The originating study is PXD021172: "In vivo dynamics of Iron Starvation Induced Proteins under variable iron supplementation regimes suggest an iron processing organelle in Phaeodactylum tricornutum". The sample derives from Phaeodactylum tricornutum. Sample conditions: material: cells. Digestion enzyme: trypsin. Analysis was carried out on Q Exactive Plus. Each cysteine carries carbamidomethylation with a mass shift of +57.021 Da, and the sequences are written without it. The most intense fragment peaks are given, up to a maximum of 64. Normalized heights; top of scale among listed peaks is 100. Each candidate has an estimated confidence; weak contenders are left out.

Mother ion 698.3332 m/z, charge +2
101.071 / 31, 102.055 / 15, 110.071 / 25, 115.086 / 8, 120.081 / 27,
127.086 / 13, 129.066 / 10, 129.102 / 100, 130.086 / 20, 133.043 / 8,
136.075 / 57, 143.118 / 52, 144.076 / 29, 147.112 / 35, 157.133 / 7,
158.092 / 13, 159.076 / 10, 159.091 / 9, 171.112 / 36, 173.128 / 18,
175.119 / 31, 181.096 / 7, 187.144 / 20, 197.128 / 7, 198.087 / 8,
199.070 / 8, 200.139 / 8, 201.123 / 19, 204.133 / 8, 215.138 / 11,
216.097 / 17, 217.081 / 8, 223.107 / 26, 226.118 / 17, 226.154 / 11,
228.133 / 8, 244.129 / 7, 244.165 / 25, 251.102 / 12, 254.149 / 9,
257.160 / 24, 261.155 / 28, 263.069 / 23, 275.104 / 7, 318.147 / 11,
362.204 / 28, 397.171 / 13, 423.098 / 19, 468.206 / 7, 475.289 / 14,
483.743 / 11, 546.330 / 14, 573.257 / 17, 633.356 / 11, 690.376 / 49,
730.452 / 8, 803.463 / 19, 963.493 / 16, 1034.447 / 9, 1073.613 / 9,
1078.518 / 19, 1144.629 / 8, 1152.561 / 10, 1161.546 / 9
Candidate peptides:
1. AVM[+15.9949]DCLGSALTNK [0.99]
Modified residues: oxidation on M3
Molecular formula: C56H98N16O21S2
Intensity explained: 44%
Backbone bonds with an ion: 11 of 12
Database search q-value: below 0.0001
From protein: Serine hydroxymethyltransferase (PTTT1_LOCUS44092, A0A8J9TKJ8)
Protein's organism: Phaeodactylum tricornutum
Precursor neutral mass: 1394.652 Da
Order taken from the database: A1-V2
Labelled peaks: 129.102 y1-18, 130.086 y1-17, 133.043 imm(C(cam)), 143.118 a2, 147.112 y1, 171.112 b2, 198.087 int. GSA-18, 216.097 int. GSA, 244.129 y2-17, 254.149 b3-64, 261.155 y2, 318.147 b3, 362.204 y3, 423.098 int. M[+15.9949]DC, 475.289 y4, 546.330 y5, 633.356 y6, 690.376 y7, 803.463 y8, 963.493 y9, 1078.518 y10